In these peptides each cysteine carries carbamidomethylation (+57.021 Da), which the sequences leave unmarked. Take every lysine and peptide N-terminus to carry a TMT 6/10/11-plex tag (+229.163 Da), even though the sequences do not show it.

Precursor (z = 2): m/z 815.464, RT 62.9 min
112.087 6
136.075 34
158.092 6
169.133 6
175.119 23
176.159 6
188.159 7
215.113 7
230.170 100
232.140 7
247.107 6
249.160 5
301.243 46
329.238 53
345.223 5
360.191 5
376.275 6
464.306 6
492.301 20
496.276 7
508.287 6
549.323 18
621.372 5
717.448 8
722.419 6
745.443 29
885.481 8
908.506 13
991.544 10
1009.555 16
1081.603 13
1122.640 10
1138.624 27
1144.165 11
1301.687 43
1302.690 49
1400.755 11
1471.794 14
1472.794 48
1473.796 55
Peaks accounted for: 112.087 (immonium R-NH3) | 136.075 (immonium Y) | 158.092 (y1-NH3) | 175.119 (y1) | 215.113 (y2-NH3) | 230.170 (cleaved tag) | 232.140 (y2) | 301.243 (a1) | 329.238 (b1) | 345.223 (y3) | 360.191 (int. PVY) | 464.306 (a2) | 492.301 (b2) | 508.287 (y4) | 549.323 (b3) | 621.372 (y5) | 717.448 (a5) | 722.419 (y6) | 745.443 (b5) | 885.481 (y7) | 908.506 (b6) | 991.544 (b7-H2O) | 1009.555 (b7) | 1081.603 (y9) | 1122.640 (b8) | 1138.624 (y10) | 1301.687 (y11) | 1302.690 (y11 M+1)
Proposed peptide: VYGPVYTLYLGR
How sure: near certain, 99%
Molecular formula: C76[13C]4H121N16[15N]O19 | Theoretical neutral mass: 1628.9129 Da | Matched intensity: 76% | Neutral mass: 1628.913 Da | Residues whose order the peaks leave open: P4-V5

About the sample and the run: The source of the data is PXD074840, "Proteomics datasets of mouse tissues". The sample was sourced from Mus musculus. Recorded for this sample: strain: C57BL/6N; sex: male and female mixed in TMT set. The protease used was trypsin. Instrument used: Orbitrap Exploris 240. Fragmentation used: HCD.